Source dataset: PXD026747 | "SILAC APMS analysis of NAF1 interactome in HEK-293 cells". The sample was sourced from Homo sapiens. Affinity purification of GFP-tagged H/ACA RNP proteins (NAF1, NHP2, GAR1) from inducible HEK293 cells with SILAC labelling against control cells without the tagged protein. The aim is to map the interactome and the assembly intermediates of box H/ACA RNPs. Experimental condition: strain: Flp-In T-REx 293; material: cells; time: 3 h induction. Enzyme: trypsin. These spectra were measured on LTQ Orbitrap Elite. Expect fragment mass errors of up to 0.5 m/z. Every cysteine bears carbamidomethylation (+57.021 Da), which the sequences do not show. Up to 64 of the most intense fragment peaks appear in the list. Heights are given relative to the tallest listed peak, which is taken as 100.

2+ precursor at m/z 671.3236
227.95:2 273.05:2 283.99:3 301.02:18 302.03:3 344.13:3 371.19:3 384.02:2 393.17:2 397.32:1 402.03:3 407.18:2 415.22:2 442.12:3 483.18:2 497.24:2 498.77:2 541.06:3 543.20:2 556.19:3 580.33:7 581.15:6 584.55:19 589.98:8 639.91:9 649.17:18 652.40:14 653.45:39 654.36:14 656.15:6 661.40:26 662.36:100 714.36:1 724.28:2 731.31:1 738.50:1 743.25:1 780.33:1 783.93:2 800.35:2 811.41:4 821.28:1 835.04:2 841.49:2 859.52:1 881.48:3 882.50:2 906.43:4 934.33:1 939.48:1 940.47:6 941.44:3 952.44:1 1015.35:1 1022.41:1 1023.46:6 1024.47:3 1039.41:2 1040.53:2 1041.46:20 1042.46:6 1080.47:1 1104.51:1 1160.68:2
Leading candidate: YHTESLQNMSK[+4.0251]
Match confidence: 99%
Mass error: -0.5 ppm; Bond coverage: 5 of 10; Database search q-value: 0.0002; Neutral mass: 1340.633 Da
Peak assignments:
227.95 2 ?
273.05 2 ?
283.99 3 ?
301.02 18 b2
302.03 3 ?
344.13 3 ?
371.19 3 ?
384.02 2 ?
393.17 2 ?
397.32 1 ?
402.03 3 b3
407.18 2 ?
415.22 2 ?
442.12 3 ?
483.18 2 y4
497.24 2 ?
498.77 2 ?
541.06 3 ?
543.20 2 ?
556.19 3 ?
580.33 7 ?
581.15 6 ?
584.55 19 ?
589.98 8 y10²⁺
639.91 9 ?
649.17 18 ?
652.40 14 ?
653.45 39 ?
654.36 14 ?
656.15 6 ?
661.40 26 ?
662.36 100 precursor-H2O²⁺
714.36 1 ?
724.28 2 ?
731.31 1 ?
738.50 1 ?
743.25 1 ?
780.33 1 ?
783.93 2 ?
800.35 2 ?
811.41 4 y7
821.28 1 ?
835.04 2 ?
841.49 2 b7-H2O
859.52 1 ?
881.48 3 ?
882.50 2 ?
906.43 4 ?
934.33 1 ?
939.48 1 ?
940.47 6 y8
941.44 3 y8 iso1
952.44 1 ?
1015.35 1 ?
1022.41 1 ?
1023.46 6 y9-H2O
1024.47 3 ?
1039.41 2 ?
1040.53 2 ?
1041.46 20 y9
1042.46 6 y9 iso1
1080.47 1 ?
1104.51 1 ?
1160.68 2 ?